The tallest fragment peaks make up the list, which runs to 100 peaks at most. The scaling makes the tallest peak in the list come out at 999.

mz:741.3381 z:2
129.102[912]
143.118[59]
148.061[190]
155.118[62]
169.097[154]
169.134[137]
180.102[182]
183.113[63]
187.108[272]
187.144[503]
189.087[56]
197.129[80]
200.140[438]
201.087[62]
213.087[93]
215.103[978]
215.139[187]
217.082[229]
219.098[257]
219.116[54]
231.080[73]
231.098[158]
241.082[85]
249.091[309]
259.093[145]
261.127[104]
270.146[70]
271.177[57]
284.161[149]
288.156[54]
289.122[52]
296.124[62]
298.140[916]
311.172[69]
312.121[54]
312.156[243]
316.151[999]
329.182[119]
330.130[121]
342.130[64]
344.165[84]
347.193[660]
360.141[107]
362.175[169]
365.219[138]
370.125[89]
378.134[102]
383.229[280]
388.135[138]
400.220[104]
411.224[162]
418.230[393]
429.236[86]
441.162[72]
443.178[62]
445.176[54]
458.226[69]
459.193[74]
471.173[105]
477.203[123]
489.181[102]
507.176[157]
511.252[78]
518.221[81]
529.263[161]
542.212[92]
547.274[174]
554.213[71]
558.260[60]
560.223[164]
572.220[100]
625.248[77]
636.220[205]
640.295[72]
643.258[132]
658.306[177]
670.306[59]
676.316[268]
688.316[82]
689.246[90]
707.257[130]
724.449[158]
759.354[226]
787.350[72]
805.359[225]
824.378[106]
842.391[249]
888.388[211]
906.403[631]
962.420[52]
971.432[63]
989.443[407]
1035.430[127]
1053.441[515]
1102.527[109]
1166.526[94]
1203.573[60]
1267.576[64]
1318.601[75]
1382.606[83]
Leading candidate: VDTIM(+15.99)TEEEAKAE, probability 99%
PTMs: oxidation on M5
Formula: C60H100N14O27S
Monoisotopic mass: 1480.6603 Da
Precursor error: +0.9 ppm
Species: Caenorhabditis elegans
Specificity: one end was not made by the enzyme
Stretches of unproven order: none
Peaks accounted for: 148.061 y1, 187.108 a2, 187.144 int(TI-CO), 189.087 int(DT-CO), 197.129 int(TI-H2O), 200.140 int(AK), 201.087 y2-H2O, 213.087 int(TE-H2O), 215.103 b2, 215.139 int(TI), 217.082 int(DT), 219.098 y2, 231.080 int(M(+15.99)T-H2O), 231.098 int(TE), 241.082 int(EE-H2O), 249.091 int(M(+15.99)T), 259.093 int(EE), 261.127 int(IM(+15.99)), 271.177 int(AKA), 288.156 a3, 298.140 b3-H2O, 312.121 int(EEA-H2O), 316.151 b3, 329.182 y3-H2O, 330.130 int(EEA), 342.130 int(TEE-H2O), 344.165 int(TIM(+15.99)-H2O), 347.193 y3, 360.141 int(TEE), 362.175 int(TIM(+15.99)), 370.125 int(EEE-H2O), 378.134 int(M(+15.99)TE), 388.135 int(EEE), 400.220 y4-H2O, 411.224 b4-H2O, 418.230 y4, 429.236 b4, 458.226 int(EEAK), 477.203 int(DTIM(+15.99)), 489.181 int(TEEE), 507.176 int(M(+15.99)TEE), 518.221 y9-H2O 2+, 529.263 y5-H2O, 547.274 y5, 558.260 b5-H2O, 658.306 y6-H2O, 676.316 y6, 787.350 y7-H2O, 805.359 y7, 888.388 y8-H2O, 906.403 y8, 989.443 y9-CH4SO, 1035.430 y9-H2O, 1053.441 y9, 1102.527 y10-CH4SO, 1166.526 y10, 1203.573 y11-CH4SO, 1267.576 y11, 1318.601 y12-CH4SO, 1382.606 y12

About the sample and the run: This sample is of Caenorhabditis elegans origin. Sample conditions: strain: syp-4::ha(ie29); gfp::cosa-1(meIs8); genotype: HA-tagged SYP-4, GFP-tagged COSA-1; material: meiotic nuclei from germline; time: young adult (48 hours after L1); medium: peptone-enriched nematode growth medium with E. coli OP50; treatment: bait: anti-HA antibody (SYP-4::HA); extract: anti-HA immunoprecipitation, in-gel digestion. For digestion, chymotrypsin was used.